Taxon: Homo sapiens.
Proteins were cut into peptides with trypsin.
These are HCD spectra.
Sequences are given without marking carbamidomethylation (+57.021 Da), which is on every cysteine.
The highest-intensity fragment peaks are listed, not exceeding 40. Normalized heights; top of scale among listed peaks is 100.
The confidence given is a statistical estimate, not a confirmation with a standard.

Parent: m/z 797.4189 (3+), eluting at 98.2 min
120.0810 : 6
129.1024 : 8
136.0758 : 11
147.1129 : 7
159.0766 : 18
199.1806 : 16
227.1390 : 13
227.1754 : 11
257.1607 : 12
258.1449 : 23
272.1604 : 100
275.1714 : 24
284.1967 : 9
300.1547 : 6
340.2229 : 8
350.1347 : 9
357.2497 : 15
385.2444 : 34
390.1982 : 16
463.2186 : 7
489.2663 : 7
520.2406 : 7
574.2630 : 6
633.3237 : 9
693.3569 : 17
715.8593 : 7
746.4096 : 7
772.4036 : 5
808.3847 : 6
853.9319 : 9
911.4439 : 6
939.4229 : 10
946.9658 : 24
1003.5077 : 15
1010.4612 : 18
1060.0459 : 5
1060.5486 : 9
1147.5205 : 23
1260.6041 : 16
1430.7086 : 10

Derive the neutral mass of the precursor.
The calculation (m/z − 1.00728) × 3 returns 2389.235 Da.

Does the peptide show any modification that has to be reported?
None.

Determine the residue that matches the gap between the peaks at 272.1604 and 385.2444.
Gap 113.0840: leucine or isoleucine (L/I), residue mass 113.0841.

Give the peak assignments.
- imm(F), 120.0810
- y1-H2O, 129.1024
- imm(Y), 136.0758
- y1, 147.1129
- b2, 159.0766
- int LL-CO, 199.1806
- int LL, 227.1754
- y2-H2O, 257.1607
- y2-NH3, 258.1449
- b3, 272.1604
- y2, 275.1714
- int GLL, 284.1967
- int IAD, 300.1547
- int ADY, 350.1347
- a4, 357.2497
- b4, 385.2444
- y3, 390.1982
- int IADY, 463.2186
- y4, 489.2663
- y10(2+), 574.2630
- y6, 693.3569
- y13(2+), 715.8593
- y14(2+), 772.4036
- y7, 808.3847
- y15(2+), 853.9319
- y16(2+), 911.4439
- y8, 939.4229
- y17(2+), 946.9658
- y18(2+), 1003.5077
- y9, 1010.4612
- y19(2+), 1060.0459
- y19(2+) isotope, 1060.5486
- y10, 1147.5205
- y11, 1260.6041
- y13, 1430.7086

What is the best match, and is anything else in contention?
TGLLIADYLGILHAMDGFVDQK
Estimated probability: 99%

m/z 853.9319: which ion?
The ion y15(2+) gives the peak at m/z 853.9319; it corresponds to the last 15 residues (YLGILHAMDGFVDQK), charge 2+.